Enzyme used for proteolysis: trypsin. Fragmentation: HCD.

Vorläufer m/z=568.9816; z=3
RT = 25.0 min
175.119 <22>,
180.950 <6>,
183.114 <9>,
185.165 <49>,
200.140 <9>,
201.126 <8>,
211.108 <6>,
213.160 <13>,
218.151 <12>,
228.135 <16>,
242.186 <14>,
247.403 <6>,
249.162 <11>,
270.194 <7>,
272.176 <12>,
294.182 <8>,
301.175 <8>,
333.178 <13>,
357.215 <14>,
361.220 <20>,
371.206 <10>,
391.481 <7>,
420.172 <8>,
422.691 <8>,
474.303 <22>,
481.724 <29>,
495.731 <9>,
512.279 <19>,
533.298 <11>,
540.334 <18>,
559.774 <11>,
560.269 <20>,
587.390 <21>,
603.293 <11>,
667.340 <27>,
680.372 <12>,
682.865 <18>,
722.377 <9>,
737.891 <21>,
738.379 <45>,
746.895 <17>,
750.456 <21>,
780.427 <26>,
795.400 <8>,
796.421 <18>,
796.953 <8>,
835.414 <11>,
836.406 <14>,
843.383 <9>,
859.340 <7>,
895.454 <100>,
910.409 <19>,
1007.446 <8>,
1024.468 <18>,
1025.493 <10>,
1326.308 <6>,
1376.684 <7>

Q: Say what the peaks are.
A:
* 175.119 = y1+
* 185.165 = a2+
* 213.160 = b2+
* 361.220 = y3+
* 474.303 = y4+
* 559.774 = b9++
* 587.390 = y5+
* 682.865 = y11++
* 737.891 = y12-H2O++
* 738.379 = y12-NH3++
* 746.895 = y12++
* 750.456 = y6+
* 796.421 = y13++

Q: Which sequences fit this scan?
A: IVQNEENKYILSVR
Assignment confidence: high, 99%

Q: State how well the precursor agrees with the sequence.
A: Against the calculated m/z of 568.9808, the error is +1.4 ppm.